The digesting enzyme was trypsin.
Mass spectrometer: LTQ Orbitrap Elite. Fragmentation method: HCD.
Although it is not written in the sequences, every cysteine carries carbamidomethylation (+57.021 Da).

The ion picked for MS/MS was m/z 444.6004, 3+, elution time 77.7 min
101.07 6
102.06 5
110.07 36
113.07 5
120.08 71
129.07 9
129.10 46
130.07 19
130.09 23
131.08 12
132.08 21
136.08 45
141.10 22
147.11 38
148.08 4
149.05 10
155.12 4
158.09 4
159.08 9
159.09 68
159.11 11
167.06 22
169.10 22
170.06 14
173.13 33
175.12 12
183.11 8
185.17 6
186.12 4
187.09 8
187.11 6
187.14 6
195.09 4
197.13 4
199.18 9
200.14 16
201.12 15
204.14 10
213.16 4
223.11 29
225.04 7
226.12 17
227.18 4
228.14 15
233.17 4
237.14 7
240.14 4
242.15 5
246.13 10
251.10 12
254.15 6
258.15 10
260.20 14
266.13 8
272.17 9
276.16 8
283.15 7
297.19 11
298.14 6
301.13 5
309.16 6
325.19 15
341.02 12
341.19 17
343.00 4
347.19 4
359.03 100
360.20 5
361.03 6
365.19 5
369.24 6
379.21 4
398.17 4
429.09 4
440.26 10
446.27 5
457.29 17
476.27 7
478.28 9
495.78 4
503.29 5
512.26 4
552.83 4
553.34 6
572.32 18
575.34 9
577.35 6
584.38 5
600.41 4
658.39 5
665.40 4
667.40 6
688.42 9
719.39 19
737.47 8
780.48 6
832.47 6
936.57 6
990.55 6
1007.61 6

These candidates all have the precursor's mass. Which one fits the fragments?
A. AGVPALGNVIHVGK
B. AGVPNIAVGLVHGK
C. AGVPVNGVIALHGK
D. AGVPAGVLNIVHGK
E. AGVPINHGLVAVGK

The answer is D.

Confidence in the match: 0.99
Peak assignments: 101.07 -> a2+; 110.07 -> immonium H; 129.07 -> b2+; 129.10 -> y1-H2O+; 130.09 -> y1-NH3+; 147.11 -> y1+; 186.12 -> y2-H2O+; 187.11 -> y2-NH3+; 200.14 -> a3+; 204.14 -> y2+; 228.14 -> b3+; 297.19 -> a4+; 325.19 -> b4+; 341.19 -> y3+; 440.26 -> y4+; 552.83 -> y11++; 665.40 -> b8+; 667.40 -> y6+; 780.48 -> y7+; 936.57 -> y9+; 1007.61 -> y10+